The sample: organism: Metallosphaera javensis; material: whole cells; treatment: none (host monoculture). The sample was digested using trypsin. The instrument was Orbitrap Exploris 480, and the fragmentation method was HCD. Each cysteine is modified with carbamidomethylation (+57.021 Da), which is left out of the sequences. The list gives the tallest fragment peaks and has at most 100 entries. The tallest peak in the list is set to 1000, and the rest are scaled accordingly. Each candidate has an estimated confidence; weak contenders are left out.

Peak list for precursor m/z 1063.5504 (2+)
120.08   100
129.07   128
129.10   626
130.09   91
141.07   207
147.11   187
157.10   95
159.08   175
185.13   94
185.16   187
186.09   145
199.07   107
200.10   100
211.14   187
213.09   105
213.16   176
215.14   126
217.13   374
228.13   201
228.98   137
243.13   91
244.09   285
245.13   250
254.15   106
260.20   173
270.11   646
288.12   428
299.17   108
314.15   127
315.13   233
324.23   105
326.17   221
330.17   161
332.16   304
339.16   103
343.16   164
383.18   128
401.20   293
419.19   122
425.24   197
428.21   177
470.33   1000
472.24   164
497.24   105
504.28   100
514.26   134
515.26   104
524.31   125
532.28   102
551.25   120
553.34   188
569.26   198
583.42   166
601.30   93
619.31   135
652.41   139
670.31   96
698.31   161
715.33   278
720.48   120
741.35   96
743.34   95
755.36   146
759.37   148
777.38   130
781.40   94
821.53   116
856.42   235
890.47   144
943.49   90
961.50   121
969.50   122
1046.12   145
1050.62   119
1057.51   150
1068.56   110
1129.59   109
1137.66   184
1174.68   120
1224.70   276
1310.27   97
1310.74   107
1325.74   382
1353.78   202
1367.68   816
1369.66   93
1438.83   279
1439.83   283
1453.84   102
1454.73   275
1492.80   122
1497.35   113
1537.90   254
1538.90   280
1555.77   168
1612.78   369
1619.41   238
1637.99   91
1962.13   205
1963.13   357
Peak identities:
imm. F: 120.08
a2: 185.16
b2: 213.16
b6-H2O: 553.34
y6: 781.40
y8: 1057.51
y12: 1367.68
y14: 1555.77
y15: 1612.78
Putative peptide: LVSTLGTSPGGVFETFMNLR, high
Elemental formula: C95H152N24O29S
Monoisotopic mass: 2125.0878 Da
Error: -0.7 ppm
Precursor neutral mass: 2125.086 Da